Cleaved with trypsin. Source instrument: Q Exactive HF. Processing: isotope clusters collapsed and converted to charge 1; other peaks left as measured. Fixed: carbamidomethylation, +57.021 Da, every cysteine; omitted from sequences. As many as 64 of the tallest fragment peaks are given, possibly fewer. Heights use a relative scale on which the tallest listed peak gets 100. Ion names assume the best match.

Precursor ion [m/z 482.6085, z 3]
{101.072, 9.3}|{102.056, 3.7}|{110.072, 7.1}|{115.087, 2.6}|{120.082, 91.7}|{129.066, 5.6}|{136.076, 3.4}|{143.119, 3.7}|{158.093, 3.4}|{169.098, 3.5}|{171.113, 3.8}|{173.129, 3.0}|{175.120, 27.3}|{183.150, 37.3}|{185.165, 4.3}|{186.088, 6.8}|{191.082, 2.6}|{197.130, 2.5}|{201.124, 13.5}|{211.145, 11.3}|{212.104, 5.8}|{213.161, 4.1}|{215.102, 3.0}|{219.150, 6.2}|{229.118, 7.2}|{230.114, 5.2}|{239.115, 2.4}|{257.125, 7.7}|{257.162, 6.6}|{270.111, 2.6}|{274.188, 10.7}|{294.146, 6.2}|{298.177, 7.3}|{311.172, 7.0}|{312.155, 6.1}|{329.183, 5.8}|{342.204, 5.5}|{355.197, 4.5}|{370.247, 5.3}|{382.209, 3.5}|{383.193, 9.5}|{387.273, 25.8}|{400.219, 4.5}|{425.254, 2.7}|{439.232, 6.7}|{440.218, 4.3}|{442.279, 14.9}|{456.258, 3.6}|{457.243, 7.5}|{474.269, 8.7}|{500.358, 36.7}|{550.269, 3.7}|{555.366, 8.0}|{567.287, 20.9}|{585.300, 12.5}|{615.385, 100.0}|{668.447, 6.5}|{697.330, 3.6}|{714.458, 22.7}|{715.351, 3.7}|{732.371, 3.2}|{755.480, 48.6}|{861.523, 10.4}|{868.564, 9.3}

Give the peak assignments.
175.120 (y(1) +R), 274.188 (y(2) +V), 387.273 (y(3) +L), 500.358 (y(4) +I), 615.385 (y(5) +D), 714.458 (y(6) +V), 861.523 (y(7) +F), 230.114 (b(2) +QT), 329.183 (b(3) +V), 400.219 (b(4) +A), 457.243 (b(5) +G), 585.300 (b(6) +Q), 732.371 (b(7) +F), 158.093 (y(1)-NH3), 257.162 (y(2)-NH3), 370.247 (y(3)-NH3), 212.104 (b(2)-H2O), 311.172 (b(3)-H2O), 312.155 (b(3)-NH3), 382.209 (b(4)-H2O), 383.193 (b(4)-NH3), 439.232 (b(5)-H2O), 440.218 (b(5)-NH3), 567.287 (b(6)-H2O), 715.351 (b(7)-NH3), 101.072 (a(1)), 129.066 (int(AG)), 143.119 (int(VA-CO)), 171.113 (int(VA)), 173.129 (int(TV-CO)), 185.165 (int(LV-CO)), 186.088 (int(GQ)), 201.124 (int(TV)), 213.161 (int(LV)), 215.102 (int(VD)), 229.118 (int(DI)), 257.125 (int(AGQ)), 342.204 (int(DIL)), 120.082 (F immonium)

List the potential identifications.
QTVAGQFVDILVR [confident]